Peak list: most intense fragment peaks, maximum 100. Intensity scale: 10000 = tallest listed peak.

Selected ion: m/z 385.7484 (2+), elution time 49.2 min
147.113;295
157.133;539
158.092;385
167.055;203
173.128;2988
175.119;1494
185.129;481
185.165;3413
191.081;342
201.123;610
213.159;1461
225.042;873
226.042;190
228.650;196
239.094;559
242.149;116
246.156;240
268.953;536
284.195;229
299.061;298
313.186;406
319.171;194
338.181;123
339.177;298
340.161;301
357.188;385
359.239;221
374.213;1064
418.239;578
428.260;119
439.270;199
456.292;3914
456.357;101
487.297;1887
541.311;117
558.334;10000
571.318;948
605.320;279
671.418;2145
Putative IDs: {"VLAIQAR": "tentative, 50%", "VLALQAR": "tentative, 50%"}
The sequence fits with Ile and with Leu.
Labelled peaks, taking the likeliest candidate:
- int LA-CO, 157.133
- y(1)-NH3, 158.092
- y(1), 175.119
- int LA, 185.129
- a(2), 185.165
- b(2), 213.159
- int IQ, 242.149
- y(2), 246.156
- b(3), 284.195
- int AIQ, 313.186
- y(3)-NH3, 357.188
- y(3), 374.213
- y(4), 487.297
- y(5)-NH3, 541.311
- y(5), 558.334
- y(6), 671.418

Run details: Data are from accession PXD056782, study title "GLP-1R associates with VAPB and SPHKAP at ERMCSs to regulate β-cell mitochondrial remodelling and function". The sample analysed here came from Rattus norvegicus. Recorded for this sample: material: beta cell line (insulinoma cells); extract: anti-FLAG co-immunoprecipitate, on-bead tryptic digest. Protease used: trypsin. The instrument was Q Exactive, and the fragmentation method was HCD.